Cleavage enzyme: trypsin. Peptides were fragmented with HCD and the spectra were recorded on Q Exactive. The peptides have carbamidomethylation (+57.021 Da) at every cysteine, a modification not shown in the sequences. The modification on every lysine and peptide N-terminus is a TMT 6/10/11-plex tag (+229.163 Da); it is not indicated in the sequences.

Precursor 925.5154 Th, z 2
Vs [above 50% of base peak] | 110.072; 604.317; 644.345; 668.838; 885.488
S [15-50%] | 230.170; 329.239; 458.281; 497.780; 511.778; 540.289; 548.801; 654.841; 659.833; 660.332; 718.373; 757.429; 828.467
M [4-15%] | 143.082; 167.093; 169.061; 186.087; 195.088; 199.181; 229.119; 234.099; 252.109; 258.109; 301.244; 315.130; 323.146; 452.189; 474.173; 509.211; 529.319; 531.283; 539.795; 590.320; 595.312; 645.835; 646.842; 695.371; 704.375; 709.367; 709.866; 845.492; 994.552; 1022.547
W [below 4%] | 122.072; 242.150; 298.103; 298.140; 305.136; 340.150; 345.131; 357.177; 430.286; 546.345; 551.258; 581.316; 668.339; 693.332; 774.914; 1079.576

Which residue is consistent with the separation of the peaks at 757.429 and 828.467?
A residue mass of 71.037, that of alanine (A), matches the observed gap of 71.038.

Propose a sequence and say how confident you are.
VEADLAGHGQEVLIGL - near certain, 99%

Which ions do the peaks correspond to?
m/z 110.072: H immonium
m/z 167.093: internal-GH-CO
m/z 186.087: internal-GQ
m/z 195.088: internal-GH
m/z 229.119: internal-DL
m/z 230.170: cleaved tag
m/z 242.150: internal-LAG
m/z 252.109: internal-GHG
m/z 258.109: internal-QE
m/z 301.244: a(1)
m/z 315.130: internal-GQE
m/z 323.146: internal-HGQ
m/z 329.239: b(1)
m/z 357.177: internal-QEV
m/z 430.286: a(2)
m/z 452.189: internal-HGQE
m/z 458.281: b(2)
m/z 511.778: b(8)²⁺
m/z 529.319: b(3)
m/z 531.283: b(9)-H2O²⁺
m/z 540.289: b(9)²⁺
m/z 595.312: b(10)-H2O²⁺
m/z 604.317: b(10)²⁺
m/z 644.345: b(4)
m/z 659.833: b(11)-H2O²⁺
m/z 660.332: b(11)-NH3²⁺
m/z 668.838: b(11)²⁺
m/z 709.367: b(12)-H2O²⁺
m/z 709.866: b(12)-NH3²⁺
m/z 718.373: b(12)²⁺
m/z 757.429: b(5)
m/z 774.914: b(13)²⁺
m/z 828.467: b(6)
m/z 885.488: b(7)
m/z 994.552: a(8)
m/z 1022.547: b(8)
m/z 1079.576: b(9)

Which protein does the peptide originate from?
Myoglobin (Mb, P04247), residues 18 to 33.

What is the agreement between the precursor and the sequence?
The theoretical m/z is 925.5147, which gives an error of +0.8 ppm.

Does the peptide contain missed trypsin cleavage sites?
Count: 0.